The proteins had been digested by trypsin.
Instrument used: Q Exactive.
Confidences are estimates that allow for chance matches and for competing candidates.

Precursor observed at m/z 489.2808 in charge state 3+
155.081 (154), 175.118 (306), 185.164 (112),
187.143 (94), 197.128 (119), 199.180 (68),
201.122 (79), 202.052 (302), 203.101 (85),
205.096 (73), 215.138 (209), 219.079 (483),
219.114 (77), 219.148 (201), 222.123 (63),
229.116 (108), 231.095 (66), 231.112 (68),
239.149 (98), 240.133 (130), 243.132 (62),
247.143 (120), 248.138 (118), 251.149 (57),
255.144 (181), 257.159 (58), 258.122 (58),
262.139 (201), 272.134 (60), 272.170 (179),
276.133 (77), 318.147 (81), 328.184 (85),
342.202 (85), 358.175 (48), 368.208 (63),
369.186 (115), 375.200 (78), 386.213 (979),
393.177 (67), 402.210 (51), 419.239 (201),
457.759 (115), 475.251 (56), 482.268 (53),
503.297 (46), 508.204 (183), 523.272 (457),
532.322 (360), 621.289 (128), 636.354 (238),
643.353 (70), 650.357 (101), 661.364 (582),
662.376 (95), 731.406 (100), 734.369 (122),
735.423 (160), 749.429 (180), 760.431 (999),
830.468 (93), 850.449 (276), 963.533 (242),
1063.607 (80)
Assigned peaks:
* 175.12 = y1 +R
* 386.21 = y3 +PN
* 523.27 = y4 +H
* 262.14 = y4^2
* 636.35 = y5 +L
* 735.42 = y6 +V
* 850.45 = y7 +D
* 963.53 = y8 +I
* 482.27 = y8^2
* 257.16 = b2 +KQ
* 503.30 = b4 +FV
* 731.41 = b6 +ID
* 830.47 = b7 +V
* 272.13 = y2-NH3
* 369.19 = y3-NH3
* 239.15 = b2-H2O
* 240.13 = b2-NH3
* 328.18 = int(VID)
* 375.20 = int(QFV)
* 475.25 = int(FVID)
Leading candidate: KQFVIDVLHPNR
Match confidence: confident, 99%
Lower-ranked matches: none
Elemental formula: C67H108N20O17
Calculated mass: 1464.8201 Da
Precursor mass error: +0.3 ppm
Bonds covered: 8 of 11
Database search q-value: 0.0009
Neutral mass: 1464.821 Da
Order taken from the database: K1-Q2, F3-V4, P10-N11